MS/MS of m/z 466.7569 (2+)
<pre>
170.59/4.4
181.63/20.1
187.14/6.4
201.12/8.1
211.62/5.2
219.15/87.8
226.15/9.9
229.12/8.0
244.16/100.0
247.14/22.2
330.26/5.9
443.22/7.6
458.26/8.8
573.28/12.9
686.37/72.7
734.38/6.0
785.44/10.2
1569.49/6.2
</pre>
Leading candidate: FVLDVDPK, secure, 99%
Mods: none
Formula: C44H69N9O13
Calculated monoisotopic mass: 931.5015 Da
Bonds covered: 5 of 7
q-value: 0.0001
Protein match: ISWI chromatin-remodeling complex ATPase ISW2 (ISW2, Q08773)
Residues: 70-77
Observed mass: 931.499 Da
Stretches of unproven order: V5-D6, P7-K8
Ions assigned:
<pre>
170.59/4.4 "unknown"
181.63/20.1 "unknown"
187.14/6.4 "unknown"
201.12/8.1 "LD-CO internal"
211.62/5.2 "unknown"
219.15/87.8 "a2"
226.15/9.9 "y2-H2O"
229.12/8.0 "LD internal"
244.16/100.0 "y2"
247.14/22.2 "b2"
330.26/5.9 "unknown"
443.22/7.6 "LDVD internal"
458.26/8.8 "y4"
573.28/12.9 "y5"
686.37/72.7 "y6"
734.38/6.0 "unknown"
785.44/10.2 "y7"
1569.49/6.2 "unknown"
</pre>

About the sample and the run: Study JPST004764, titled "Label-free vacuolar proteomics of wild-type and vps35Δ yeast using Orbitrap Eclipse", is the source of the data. Source species: Saccharomyces cerevisiae. The study asks which proteins, especially retromer cargoes, accumulate in the vacuole when the retromer subunit Vps35 is missing. Vacuoles were isolated from wild-type and vps35 deletion budding yeast grown to stationary phase and compared by label-free proteomics. Proteins were subjected to digestion with trypsin. The measurements used Orbitrap Eclipse as the mass spectrometer and HCD for fragmentation.